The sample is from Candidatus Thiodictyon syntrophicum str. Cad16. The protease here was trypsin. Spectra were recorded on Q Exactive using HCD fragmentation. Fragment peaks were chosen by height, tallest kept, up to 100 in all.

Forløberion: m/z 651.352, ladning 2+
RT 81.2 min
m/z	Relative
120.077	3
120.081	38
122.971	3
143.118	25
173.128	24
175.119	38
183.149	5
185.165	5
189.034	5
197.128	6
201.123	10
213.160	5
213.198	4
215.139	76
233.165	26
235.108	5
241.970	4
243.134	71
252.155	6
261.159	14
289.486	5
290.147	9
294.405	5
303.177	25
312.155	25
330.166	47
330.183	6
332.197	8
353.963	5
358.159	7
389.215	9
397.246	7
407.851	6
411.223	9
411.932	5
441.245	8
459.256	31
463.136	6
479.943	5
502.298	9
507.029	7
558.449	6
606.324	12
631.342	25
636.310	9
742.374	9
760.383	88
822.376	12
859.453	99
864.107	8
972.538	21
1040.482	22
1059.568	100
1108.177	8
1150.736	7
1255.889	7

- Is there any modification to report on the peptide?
  No.

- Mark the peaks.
    175.119 y1
  290.147 y2
  389.215 y3
  502.298 y4
  631.342 y5
  760.383 y6
  859.453 y7
  972.538 y8
  1059.568 y9
  243.134 b2
  330.166 b3
  742.374 y6-H2O
  312.155 b3-H2O
  215.139 a2
  173.128 int(SL-CO)
  185.165 int(LV-CO)
  201.123 int(SL)
  213.160 int(LV)
  358.159 int(VEE)

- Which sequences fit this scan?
  LESLVEELVDR [99%]

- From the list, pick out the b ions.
  b2 and b3.

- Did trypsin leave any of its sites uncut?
  No, none.

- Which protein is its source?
  Chaperone protein DnaK (dnaK, A0A2K8UEL3), residues 305 to 315.

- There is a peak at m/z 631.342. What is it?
  At m/z 631.342 the ion is y5, which denotes the last 5 residues (ELVDR), charge 1+.